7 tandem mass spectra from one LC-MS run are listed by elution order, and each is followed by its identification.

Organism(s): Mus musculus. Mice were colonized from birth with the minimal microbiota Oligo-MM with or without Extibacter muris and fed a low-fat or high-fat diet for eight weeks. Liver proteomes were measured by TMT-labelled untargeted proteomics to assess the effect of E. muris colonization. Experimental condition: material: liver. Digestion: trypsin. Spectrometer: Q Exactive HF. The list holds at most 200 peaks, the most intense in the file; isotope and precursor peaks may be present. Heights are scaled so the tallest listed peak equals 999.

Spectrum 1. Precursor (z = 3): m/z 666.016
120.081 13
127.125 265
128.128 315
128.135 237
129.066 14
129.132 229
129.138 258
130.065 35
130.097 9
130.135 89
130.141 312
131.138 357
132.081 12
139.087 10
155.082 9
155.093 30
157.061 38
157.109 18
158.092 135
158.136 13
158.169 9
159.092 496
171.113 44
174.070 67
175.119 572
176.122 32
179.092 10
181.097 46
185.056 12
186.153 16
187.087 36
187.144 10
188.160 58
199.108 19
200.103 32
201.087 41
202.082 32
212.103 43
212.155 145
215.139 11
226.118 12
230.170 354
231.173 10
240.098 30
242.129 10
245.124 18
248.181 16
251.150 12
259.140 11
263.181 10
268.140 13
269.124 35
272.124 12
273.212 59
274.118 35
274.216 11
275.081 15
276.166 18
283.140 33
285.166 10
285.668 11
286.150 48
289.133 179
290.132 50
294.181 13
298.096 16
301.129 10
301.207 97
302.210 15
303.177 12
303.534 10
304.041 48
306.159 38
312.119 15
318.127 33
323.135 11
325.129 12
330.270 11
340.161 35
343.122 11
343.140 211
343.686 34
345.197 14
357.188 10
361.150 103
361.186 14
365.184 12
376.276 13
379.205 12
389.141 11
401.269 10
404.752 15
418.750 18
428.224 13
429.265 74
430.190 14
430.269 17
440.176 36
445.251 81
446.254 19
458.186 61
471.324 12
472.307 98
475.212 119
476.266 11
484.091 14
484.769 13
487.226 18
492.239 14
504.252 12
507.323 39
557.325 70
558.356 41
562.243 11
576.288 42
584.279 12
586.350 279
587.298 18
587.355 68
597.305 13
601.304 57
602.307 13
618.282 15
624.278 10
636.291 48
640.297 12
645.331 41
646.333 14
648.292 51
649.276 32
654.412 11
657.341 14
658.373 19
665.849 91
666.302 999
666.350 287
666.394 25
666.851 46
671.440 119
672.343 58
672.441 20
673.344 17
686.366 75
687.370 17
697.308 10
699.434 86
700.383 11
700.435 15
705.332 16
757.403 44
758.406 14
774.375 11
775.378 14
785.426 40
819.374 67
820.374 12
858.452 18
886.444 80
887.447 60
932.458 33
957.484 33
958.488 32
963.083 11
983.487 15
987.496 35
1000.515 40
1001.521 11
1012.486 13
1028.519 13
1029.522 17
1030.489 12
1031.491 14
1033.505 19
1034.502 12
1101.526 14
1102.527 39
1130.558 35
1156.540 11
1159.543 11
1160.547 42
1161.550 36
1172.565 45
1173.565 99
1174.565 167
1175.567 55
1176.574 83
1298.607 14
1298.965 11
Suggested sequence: [TMT6plex]-KNNIHC[Carbamidomethyl]NTIAPNAGSR [85%] / K[TMT6plex]NNIHC[Carbamidomethyl]NTIAPNAGSR [10%]
Elemental formula: C79[13C]4H139N28[15N]O26S
Bonds covered: 10 of 15
Neutral mass: 1995.026 Da
Matched peaks, taking the likeliest candidate:
175.119	y_1
131.138	reporter
230.170	intact tag
128.128	reporter
130.141	reporter
586.350	b_3
127.125	reporter
129.138	reporter
128.135	reporter
129.132	reporter
158.092	y_1-NH3
671.440	a_4
472.307	b_2
130.135	reporter
699.434	b_4
587.355	b_3 M+1
672.343	y_7
601.304	y_6
1160.547	y_11
558.356	a_3
1000.515	y_10
785.426	y_8
1161.550	y_11 M+1
340.161	internal PNAG
283.140	internal APN
176.122	y_1 M+1
672.441	a_4 M+1
157.109	y_1-H2O
418.750	b_5^2
487.226	y_5-NH3
245.124	y_2-NH3
673.344	y_7 M+1
700.435	b_4 M+1
983.487	y_10-NH3
597.305	b_8-H2O^2
602.307	y_6 M+1
504.252	y_5
584.279	y_6-NH3
640.297	y_12-H2O^2
330.270	a_1
1001.521	y_10 M+1
231.173	intact tag M+1
285.166	b_3-NH3^2

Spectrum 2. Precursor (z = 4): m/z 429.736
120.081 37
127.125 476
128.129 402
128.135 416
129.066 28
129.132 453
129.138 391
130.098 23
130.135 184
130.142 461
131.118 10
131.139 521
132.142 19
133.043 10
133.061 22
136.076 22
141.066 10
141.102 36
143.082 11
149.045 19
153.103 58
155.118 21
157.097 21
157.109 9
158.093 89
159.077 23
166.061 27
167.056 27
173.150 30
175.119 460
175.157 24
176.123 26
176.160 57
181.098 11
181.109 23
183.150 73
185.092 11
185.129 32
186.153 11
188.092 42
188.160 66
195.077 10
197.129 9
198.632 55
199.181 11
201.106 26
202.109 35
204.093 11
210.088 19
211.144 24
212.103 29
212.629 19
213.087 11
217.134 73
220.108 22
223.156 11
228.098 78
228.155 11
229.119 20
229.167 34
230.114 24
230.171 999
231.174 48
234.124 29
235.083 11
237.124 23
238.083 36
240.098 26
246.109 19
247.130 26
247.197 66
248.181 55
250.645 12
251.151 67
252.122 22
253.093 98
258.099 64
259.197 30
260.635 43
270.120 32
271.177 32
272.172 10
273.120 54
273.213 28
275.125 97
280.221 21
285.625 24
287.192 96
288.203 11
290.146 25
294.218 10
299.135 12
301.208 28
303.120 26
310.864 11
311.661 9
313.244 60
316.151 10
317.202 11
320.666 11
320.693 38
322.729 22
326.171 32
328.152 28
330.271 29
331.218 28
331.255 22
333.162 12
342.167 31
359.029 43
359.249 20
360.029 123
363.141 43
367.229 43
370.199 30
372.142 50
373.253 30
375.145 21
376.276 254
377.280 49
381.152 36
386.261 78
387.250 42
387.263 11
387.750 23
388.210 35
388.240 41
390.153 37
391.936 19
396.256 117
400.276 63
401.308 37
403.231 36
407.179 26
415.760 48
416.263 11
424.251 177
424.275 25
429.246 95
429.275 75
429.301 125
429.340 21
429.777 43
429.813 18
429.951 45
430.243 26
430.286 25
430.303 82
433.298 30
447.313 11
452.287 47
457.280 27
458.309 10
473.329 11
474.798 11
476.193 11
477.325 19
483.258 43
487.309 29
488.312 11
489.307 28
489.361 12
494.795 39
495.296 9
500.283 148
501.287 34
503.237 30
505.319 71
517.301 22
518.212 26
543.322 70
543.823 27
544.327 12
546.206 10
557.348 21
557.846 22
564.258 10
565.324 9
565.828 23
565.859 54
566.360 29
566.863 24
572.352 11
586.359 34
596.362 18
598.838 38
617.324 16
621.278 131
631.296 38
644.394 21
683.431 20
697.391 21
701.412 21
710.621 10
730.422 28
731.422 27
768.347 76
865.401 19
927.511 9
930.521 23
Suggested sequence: IHHDQPMK[TMT6plex]PLDR [99%]
Elemental formula: C72[13C]4H123N22[15N]O20S
Bonds covered: 9 of 11
Neutral mass: 1714.915 Da
Matched peaks:
230.171	intact tag
131.139	reporter
127.125	reporter
130.142	reporter
175.119	y_1
129.132	reporter
128.135	reporter
128.129	reporter
129.138	reporter
130.135	reporter
500.283	y_4
158.093	y_1-NH3
543.322	y_7^2
251.151	b_2
273.120	y_2-NH3
231.174	intact tag M+1
483.258	y_4-NH3
494.795	y_6^2
598.838	y_8-NH3^2
631.296	b_5
403.231	y_3
388.210	b_3
501.287	y_4 M+1
370.199	b_3-H2O
503.237	b_4
543.823	y_7^2 M+1
176.123	y_1 M+1
290.146	y_2
252.122	b_4^2
132.142	reporter M+1
544.327	y_7^2 M+2
250.645	y_4^2
223.156	a_2
316.151	b_5^2
157.109	y_1-H2O
495.296	y_6^2 M+1

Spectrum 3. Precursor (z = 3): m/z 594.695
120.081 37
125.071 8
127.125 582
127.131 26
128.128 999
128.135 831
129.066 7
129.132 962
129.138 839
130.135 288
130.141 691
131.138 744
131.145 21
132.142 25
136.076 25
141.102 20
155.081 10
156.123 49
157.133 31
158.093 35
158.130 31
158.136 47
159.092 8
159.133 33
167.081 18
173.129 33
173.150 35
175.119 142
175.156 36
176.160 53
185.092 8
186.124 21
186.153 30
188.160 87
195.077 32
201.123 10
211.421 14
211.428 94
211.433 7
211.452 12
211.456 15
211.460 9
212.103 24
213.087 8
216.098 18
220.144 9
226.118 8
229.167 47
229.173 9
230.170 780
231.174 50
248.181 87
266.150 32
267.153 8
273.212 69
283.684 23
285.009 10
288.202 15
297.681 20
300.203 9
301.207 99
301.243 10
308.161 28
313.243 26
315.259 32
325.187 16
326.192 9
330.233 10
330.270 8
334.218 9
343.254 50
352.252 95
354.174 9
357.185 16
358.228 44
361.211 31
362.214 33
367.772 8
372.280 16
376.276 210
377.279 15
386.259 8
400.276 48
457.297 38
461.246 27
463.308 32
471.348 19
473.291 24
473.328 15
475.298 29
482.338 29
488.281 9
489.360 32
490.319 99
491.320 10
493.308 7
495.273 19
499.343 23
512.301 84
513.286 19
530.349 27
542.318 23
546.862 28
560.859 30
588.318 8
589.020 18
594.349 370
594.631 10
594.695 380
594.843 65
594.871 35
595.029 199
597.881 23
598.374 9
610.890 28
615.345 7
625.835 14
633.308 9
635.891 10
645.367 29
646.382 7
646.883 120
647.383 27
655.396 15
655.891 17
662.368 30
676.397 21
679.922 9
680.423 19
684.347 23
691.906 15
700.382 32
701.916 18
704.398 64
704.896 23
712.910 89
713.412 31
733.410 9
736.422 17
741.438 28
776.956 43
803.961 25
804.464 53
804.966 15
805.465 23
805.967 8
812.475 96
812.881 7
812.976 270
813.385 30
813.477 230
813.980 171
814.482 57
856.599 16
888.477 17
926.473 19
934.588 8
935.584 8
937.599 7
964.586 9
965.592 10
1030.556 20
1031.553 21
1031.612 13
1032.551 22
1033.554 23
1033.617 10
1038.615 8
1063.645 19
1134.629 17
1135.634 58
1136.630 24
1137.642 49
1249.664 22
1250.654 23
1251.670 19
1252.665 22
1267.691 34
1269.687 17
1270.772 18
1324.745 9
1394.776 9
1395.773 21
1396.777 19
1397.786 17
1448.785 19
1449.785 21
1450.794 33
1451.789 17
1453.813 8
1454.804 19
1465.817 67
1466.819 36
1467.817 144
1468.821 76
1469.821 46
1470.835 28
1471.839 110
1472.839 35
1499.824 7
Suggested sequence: [TMT6plex]-AVVK[TMT6plex]LEGDNK[TMT6plex], carrying a sodium ion in place of a proton (+21.982 Da) at an undetermined site [90%]
Neutral mass: 1781.063 Da
Matched peaks:
128.128	reporter
129.132	reporter
129.138	reporter
128.135	reporter
230.170	intact tag
131.138	reporter
130.141	reporter
127.125	reporter
594.695	prec^3
130.135	reporter
376.276	y_1
595.029	prec^3 M+1
646.883	b_8^2
301.207	b_1
490.319	y_2
273.212	a_1
231.174	intact tag M+1
400.276	b_2
560.859	b_6^2
662.368	y_4
813.385	y_5
741.438	y_9^2
647.383	b_8^2 M+1
127.131	reporter
132.142	reporter M+1
473.291	y_2-NH3
499.343	b_3
131.145	reporter
926.473	y_6
471.348	a_3
589.020	prec-NH3^3
856.599	b_4
372.280	a_2
377.279	y_1 M+1
691.906	y_8^2
491.320	y_2 M+1
588.318	y_3-NH3

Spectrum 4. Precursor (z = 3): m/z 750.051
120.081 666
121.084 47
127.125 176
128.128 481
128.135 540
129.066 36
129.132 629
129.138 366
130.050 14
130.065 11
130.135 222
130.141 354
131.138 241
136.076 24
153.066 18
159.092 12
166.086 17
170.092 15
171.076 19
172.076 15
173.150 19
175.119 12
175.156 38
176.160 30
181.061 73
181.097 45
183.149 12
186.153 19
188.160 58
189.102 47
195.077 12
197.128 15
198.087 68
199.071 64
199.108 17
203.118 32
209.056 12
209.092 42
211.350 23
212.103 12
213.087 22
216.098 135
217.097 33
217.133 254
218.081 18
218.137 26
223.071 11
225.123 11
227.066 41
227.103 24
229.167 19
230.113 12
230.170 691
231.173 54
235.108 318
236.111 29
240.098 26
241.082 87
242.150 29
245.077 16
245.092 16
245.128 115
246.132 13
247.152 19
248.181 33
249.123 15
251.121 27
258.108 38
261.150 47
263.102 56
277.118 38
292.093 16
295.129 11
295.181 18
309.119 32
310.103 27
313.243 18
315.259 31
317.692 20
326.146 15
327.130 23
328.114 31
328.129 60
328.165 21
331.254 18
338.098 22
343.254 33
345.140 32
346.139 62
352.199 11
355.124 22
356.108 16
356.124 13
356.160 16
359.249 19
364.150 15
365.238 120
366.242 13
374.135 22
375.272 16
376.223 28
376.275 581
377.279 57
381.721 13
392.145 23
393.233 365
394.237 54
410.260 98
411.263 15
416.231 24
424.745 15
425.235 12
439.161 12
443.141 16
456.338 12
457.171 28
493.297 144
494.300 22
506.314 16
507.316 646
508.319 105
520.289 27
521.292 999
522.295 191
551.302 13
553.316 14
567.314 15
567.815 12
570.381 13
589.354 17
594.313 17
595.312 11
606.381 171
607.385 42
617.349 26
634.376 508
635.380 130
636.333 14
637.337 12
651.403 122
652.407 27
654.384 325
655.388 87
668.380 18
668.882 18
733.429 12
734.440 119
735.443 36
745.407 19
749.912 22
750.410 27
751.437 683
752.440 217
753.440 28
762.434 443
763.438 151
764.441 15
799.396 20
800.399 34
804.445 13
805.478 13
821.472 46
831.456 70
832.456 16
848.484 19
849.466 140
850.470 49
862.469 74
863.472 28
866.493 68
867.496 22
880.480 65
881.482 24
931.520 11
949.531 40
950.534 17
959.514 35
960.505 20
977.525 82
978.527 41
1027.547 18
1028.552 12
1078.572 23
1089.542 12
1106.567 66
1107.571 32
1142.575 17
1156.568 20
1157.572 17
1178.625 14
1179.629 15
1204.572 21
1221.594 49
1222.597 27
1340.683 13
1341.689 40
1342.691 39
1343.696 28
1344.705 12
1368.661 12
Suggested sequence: [TMT6plex]-YQLQSQEN[Deamidated]FEPFMK[TMT6plex] [99%]
Elemental formula: C97[13C]8H156N20[15N]2O30S
Bonds covered: 13 of 13
Neutral mass: 2247.131 Da
Matched peaks:
521.292	b_2
230.170	intact tag
120.081	immonium F
507.316	y_2
129.132	reporter
376.275	y_1
128.135	reporter
634.376	b_3
128.128	reporter
762.434	b_4
129.138	reporter
393.233	b_1
130.141	reporter
654.384	y_3
235.108	internal N[Deamidated]F-CO
217.133	internal PF-CO
131.138	reporter
130.135	reporter
522.295	b_2 M+1
127.125	reporter
606.381	a_3
763.438	b_4 M+1
493.297	a_2
849.466	b_5
216.098	internal QS
635.380	b_3 M+1
365.238	a_1
734.440	a_4
245.128	internal PF
508.319	y_2 M+1
655.388	y_3 M+1
977.525	b_6
862.469	y_5-H2O
831.456	b_5-H2O
198.087	internal QS-H2O
1106.567	b_7
880.480	y_5
377.279	y_1 M+1
263.102	internal N[Deamidated]F
394.237	b_1 M+1
231.173	intact tag M+1
850.470	b_5 M+1
1221.594	b_8
121.084	immonium F M+1
821.472	a_5
209.092	internal EP-H2O
607.385	a_3 M+1
227.066	internal EN[Deamidated]-H2O
978.527	b_6 M+1
949.531	a_6
277.118	internal FE
258.108	internal QE
735.443	a_4 M+1
959.514	b_6-H2O
1107.571	b_7 M+1
345.140	internal SQE
236.111	internal N[Deamidated]F-CO M+1
242.150	internal QL
863.472	y_5-H2O M+1
376.223	y_4^2
1222.597	b_8 M+1
617.349	b_3-NH3
218.137	internal PF-CO M+1
240.098	internal QE-H2O
136.076	immonium Y
227.103	internal EP
881.482	y_5 M+1
327.130	internal SQE-H2O
1078.572	a_7
392.145	internal EN[Deamidated]F
374.135	internal EN[Deamidated]F-H2O
494.300	a_2 M+1
1204.572	b_8-NH3
960.505	b_6-NH3
359.249	y_1-NH3
745.407	b_4-NH3
1027.547	y_6
199.108	internal EP-CO
950.534	a_6 M+1
1142.575	y_7
832.456	b_5-H2O M+1
245.077	internal EN[Deamidated]
764.441	b_4 M+2
249.123	internal FE-CO
246.132	internal PF M+1
366.242	a_1 M+1
733.429	y_4-H2O
1089.542	b_7-NH3
1368.661	b_9
1028.552	y_6 M+1
230.113	internal QE-CO

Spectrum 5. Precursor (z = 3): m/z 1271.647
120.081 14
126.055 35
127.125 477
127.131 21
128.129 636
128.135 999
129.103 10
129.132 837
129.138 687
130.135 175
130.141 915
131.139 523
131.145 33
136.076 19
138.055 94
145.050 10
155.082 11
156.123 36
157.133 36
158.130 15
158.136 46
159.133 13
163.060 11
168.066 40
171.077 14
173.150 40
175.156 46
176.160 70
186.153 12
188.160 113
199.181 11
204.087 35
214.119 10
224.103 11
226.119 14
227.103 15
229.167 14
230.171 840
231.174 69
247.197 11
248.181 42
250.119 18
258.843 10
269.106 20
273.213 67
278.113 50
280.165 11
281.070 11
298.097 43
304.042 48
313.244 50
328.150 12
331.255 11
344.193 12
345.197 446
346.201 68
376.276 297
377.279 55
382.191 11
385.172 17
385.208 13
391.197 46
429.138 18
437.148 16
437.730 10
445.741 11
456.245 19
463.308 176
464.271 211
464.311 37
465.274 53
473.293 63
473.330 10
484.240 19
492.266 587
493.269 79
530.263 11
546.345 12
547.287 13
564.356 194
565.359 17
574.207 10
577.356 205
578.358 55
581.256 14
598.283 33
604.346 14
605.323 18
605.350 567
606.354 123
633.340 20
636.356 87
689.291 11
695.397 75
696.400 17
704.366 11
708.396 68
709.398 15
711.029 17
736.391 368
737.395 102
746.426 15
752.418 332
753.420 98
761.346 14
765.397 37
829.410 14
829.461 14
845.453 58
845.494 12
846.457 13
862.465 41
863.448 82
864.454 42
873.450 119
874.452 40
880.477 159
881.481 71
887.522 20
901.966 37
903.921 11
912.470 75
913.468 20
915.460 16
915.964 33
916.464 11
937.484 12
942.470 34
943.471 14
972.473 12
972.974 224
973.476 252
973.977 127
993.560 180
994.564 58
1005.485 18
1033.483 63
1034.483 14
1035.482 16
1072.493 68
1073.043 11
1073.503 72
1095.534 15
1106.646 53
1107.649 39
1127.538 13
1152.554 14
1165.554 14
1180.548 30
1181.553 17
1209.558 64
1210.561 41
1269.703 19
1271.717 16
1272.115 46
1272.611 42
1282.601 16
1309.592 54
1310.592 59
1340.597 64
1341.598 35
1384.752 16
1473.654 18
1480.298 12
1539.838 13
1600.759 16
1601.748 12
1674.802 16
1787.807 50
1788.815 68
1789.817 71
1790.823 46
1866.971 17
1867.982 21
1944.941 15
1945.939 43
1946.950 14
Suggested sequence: [TMT6plex]-DFIMHC[Carbamidomethyl]FEYK[TMT6plex]DPETGVNYLIQGMTSK[TMT6plex] selected as M+2 [99%]
Elemental formula: C163[13C]12H267N36[15N]3O49S3
Bonds covered: 20 of 25
Neutral mass: 3811.919 Da (M+2 peak)
Matched peaks:
128.135	reporter
130.141	reporter
230.171	intact tag
129.132	reporter
129.138	reporter
128.129	reporter
492.266	b_2
605.350	b_3
131.139	reporter
127.125	reporter
345.197	b_1
736.391	b_4
752.418	y_5
376.276	y_1
973.476	b_11^2 M+1
972.974	b_11^2
464.271	a_2
577.356	a_3
564.356	y_3
993.560	y_7
463.308	y_2
130.135	reporter
880.477	y_6
973.977	b_11^2 M+2
606.354	b_3 M+1
873.450	b_5
737.395	b_4 M+1
753.420	y_5 M+1
636.356	internal YK[TMT6plex]D
863.448	y_6-NH3
493.269	b_2 M+1
695.397	y_4
881.481	y_6 M+1
231.174	intact tag M+1
708.396	a_4
346.201	b_1 M+1
1033.483	b_6
473.293	internal K[TMT6plex]D
1310.592	b_8 M+1
845.453	a_5
994.564	y_7 M+1
377.279	y_1 M+1
578.358	a_3 M+1
1309.592	b_8
1106.646	y_8
465.274	a_2 M+1
278.113	internal NY
391.197	internal NYL
1945.939	b_11 M+1
298.097	internal HC[Carbamidomethyl]
864.454	y_6-NH3 M+1
862.465	y_6-H2O
874.452	b_5 M+1
1107.649	y_8 M+1
464.311	y_2 M+1
765.397	internal EYK[TMT6plex]D
915.964	b_10^2 M+1
131.145	reporter
598.283	internal PETGVN
1180.548	b_7
1867.982	y_15 M+1
127.131	reporter
269.106	internal MH
484.240	internal PETGV
136.076	immonium Y
1269.703	y_9
250.119	internal NY-CO
1005.485	a_6
429.138	internal MHC[Carbamidomethyl]
1181.553	b_7 M+1
696.400	y_4 M+1
1866.971	y_15
385.172	internal PETG
565.359	y_3 M+1
1674.802	b_24^2
1035.482	b_6 M+2
915.460	b_10^2
437.148	internal C[Carbamidomethyl]FE
709.398	a_4 M+1
227.103	internal PE
1944.941	b_11
1152.554	a_7
1034.483	b_6 M+1
120.081	immonium F
1946.950	b_11 M+2
846.457	a_5 M+1
1539.838	y_12
1127.538	b_14-H2O^2
546.345	y_3-H2O
328.150	internal PET
916.464	b_10^2 M+2
382.191	internal IMH
574.207	internal HC[Carbamidomethyl]FE
214.119	internal VN

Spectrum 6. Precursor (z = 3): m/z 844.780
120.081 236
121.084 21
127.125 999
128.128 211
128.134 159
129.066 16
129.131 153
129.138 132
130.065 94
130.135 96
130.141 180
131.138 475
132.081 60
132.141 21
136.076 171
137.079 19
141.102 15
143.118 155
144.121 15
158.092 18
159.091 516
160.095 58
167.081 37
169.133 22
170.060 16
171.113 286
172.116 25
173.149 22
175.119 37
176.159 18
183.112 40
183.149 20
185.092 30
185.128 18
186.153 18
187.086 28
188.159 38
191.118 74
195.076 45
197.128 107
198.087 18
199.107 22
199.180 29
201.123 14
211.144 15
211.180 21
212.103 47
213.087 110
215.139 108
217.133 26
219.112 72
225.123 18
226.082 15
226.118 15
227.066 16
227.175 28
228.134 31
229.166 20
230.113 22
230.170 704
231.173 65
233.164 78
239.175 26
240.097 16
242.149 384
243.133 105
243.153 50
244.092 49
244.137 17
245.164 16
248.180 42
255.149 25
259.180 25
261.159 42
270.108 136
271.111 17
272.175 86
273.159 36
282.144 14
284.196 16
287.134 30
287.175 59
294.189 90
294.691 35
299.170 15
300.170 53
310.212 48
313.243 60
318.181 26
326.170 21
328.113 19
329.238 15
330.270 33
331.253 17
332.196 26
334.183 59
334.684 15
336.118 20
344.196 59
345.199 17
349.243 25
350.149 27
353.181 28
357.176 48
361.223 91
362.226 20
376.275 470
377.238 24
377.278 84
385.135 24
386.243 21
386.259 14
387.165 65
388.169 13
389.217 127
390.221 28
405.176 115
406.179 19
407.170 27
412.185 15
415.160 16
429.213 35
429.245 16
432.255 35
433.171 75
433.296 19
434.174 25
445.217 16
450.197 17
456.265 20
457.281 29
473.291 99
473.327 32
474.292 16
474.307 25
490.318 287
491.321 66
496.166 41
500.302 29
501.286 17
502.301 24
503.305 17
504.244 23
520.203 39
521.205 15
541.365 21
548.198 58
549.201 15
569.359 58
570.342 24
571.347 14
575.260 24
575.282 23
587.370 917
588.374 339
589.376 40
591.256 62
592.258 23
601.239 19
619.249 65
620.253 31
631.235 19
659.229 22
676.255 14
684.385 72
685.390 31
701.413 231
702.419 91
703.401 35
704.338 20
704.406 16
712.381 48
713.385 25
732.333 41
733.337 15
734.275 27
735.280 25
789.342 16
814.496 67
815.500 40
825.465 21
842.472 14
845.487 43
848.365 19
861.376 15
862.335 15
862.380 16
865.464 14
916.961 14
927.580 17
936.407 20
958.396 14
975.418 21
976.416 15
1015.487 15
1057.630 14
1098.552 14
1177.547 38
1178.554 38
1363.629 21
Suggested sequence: GLAFIQDPDGYWIEILNPNK[TMT6plex] [99%]
Elemental formula: C116[13C]4H179N26[15N]O33
Bonds covered: 12 of 19
Neutral mass: 2531.318 Da
Matched peaks:
127.125	reporter
587.370	y_3
230.170	intact tag
159.091	immonium W
131.138	reporter
376.275	y_1
242.149	b_3
588.374	y_3 M+1
490.318	y_2
171.113	b_2
120.081	immonium F
701.413	y_4
128.128	reporter
130.141	reporter
136.076	immonium Y
128.134	reporter
143.118	a_2
129.131	reporter
270.108	internal PDG
129.138	reporter
389.217	b_4
213.087	internal DP
215.139	internal IE-CO
243.133	internal IE
473.291	y_2-NH3
130.135	reporter
361.223	a_4
702.419	y_4 M+1
294.189	y_3^2
272.175	internal WI-CO
377.278	y_1 M+1
233.164	internal FI-CO
433.171	internal PDGY
191.118	internal AF-CO
219.112	internal AF
684.385	y_4-NH3
814.496	y_5
491.321	y_2 M+1
231.173	intact tag M+1
619.249	internal PDGYW
160.095	immonium W M+1
569.359	y_3-H2O
300.170	internal WI
243.153	b_3 M+1
244.092	internal QD
357.176	internal IQD
212.103	internal NP
261.159	internal FI
732.333	internal PDGYWI
815.500	y_5 M+1
589.376	y_3 M+2
1177.547	b_11
1178.554	b_11 M+1
294.691	y_3^2 M+1
429.213	internal WIE
620.253	internal PDGYW M+1
228.134	internal LN
685.390	y_4-NH3 M+1
185.092	internal DP-CO
199.180	internal IL-CO
227.175	internal IL
390.221	b_4 M+1
407.170	internal GYW
350.149	internal YW
332.196	internal LAF
172.116	b_2 M+1
474.307	a_5
434.174	internal PDGY M+1
385.135	internal DPDG
502.301	b_5
570.342	y_3-NH3
504.244	internal FIQD
121.084	immonium F M+1
132.141	reporter M+1
1363.629	b_12
362.226	a_4 M+1
336.118	internal DGY
328.113	internal DPD
137.079	immonium Y M+1
225.123	internal IE-H2O
185.128	internal LA
244.137	internal IE M+1
271.111	internal PDG M+1
927.580	y_6
503.305	b_5 M+1
474.292	y_2-NH3 M+1
144.121	a_2 M+1
733.337	internal PDGYWI M+1
571.347	y_3-NH3 M+1

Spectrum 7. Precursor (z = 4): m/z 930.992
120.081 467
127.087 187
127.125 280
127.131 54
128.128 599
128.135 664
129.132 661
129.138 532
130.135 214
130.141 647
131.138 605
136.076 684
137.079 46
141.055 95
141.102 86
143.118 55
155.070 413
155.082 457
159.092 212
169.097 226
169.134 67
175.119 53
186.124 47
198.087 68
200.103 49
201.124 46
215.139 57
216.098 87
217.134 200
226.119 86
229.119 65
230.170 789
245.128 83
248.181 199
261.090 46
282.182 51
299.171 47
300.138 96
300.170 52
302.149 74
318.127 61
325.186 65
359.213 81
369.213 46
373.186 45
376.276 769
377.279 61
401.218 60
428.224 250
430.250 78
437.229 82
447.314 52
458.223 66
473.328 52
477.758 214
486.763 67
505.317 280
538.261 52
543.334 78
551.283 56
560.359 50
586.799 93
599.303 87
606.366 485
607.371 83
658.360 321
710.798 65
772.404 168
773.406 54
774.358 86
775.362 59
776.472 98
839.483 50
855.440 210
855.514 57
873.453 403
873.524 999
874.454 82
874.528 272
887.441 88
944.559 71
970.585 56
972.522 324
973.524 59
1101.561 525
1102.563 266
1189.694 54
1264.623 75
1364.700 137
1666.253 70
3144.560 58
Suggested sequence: [TMT6plex]-EALDNTVEYVAQNTPAMWLVGPFAPGITEK[TMT6plex] selected as M+1 [95%]
Elemental formula: C164[13C]8H265N37[15N]2O50S
Bonds covered: 15 of 29
Neutral mass: 3719.939 Da (M+1 peak)
Matched peaks:
873.524	y_6
230.170	intact tag
376.276	y_1
136.076	immonium Y
128.135	reporter
129.132	reporter
130.141	reporter
131.138	reporter
128.128	reporter
129.138	reporter
1101.561	b_8
606.366	y_3
120.081	immonium F
155.082	internal GP
873.453	b_6
972.522	b_7
658.360	b_4
127.125	reporter
505.317	y_2
874.528	y_6 M+1
1102.563	b_8 M+1
169.097	internal PA
130.135	reporter
159.092	immonium W
855.440	b_6-H2O
217.134	internal PF-CO
127.087	internal GP-CO
772.404	b_5
776.472	y_5
300.138	internal PAM
216.098	internal NT
599.303	internal PAMWL
141.102	internal PA-CO
226.119	internal APG
245.128	internal PF
607.371	y_3 M+1
874.454	b_6 M+1
359.213	b_1
430.250	b_2
543.334	b_3
1264.623	b_9
302.149	internal GPF
944.559	y_7
198.087	internal NT-H2O
229.119	internal LD
377.279	y_1 M+1
318.127	internal MW
401.218	internal VGPF
973.524	b_7 M+1
855.514	y_6-H2O
215.139	internal IT
127.131	reporter
773.406	b_5 M+1
300.170	internal WL
200.103	internal AQ
299.171	internal VAQ
201.124	internal TV
137.079	immonium Y M+1
369.213	internal PGIT
373.186	internal GPFA